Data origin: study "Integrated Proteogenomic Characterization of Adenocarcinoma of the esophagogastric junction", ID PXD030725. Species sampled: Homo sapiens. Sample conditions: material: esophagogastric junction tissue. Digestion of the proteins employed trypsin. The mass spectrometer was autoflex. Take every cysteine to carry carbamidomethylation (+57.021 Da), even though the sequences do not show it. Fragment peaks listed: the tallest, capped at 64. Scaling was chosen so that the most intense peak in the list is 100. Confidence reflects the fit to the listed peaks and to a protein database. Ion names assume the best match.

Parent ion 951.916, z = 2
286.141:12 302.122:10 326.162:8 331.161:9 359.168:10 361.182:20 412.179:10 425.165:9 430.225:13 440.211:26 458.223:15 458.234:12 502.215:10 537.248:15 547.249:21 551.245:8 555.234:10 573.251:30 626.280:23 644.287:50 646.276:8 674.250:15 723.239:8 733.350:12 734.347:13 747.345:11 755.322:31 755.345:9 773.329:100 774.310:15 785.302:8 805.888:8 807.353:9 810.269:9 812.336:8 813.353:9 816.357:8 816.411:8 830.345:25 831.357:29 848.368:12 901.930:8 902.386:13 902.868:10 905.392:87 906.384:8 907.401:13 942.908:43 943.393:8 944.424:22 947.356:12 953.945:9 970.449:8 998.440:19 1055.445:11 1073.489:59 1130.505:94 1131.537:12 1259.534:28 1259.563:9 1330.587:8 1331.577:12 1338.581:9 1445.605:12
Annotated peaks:
* 286.141 = int VDA
* 361.182 = y3
* 430.225 = a5
* 440.211 = b5-18
* 458.223 = b5
* 537.248 = y11^2+
* 547.249 = y5
* 555.234 = b6-18
* 573.251 = b6
* 626.280 = b7-18
* 644.287 = b7
* 733.350 = y7
* 755.322 = b8-18
* 773.329 = b8
* 807.353 = y17-18^2+
* 812.336 = b9-18
* 816.357 = y17^2+
* 830.345 = b9
* 831.357 = y8-17
* 848.368 = y8
* 902.386 = y19^2+
* 905.392 = y9
* 942.908 = parent-18^2+
* 943.393 = parent-17^2+
* 970.449 = a11
* 998.440 = b11
* 1055.445 = b12
* 1073.489 = y11
* 1130.505 = y12
* 1259.563 = y13
* 1330.587 = y14
* 1338.581 = b15-18
* 1445.605 = y15
Best candidate: VGDSVDAEGPAGDSVDAEGR [99%]
Modifications: none
Molecular formula: C75H119N23O35
Calculated mass: 1901.8239 Da
Matched intensity: 71%
Backbone bonds with an ion: 12 of 19
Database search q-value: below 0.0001
Precursor neutral mass: 1901.817 Da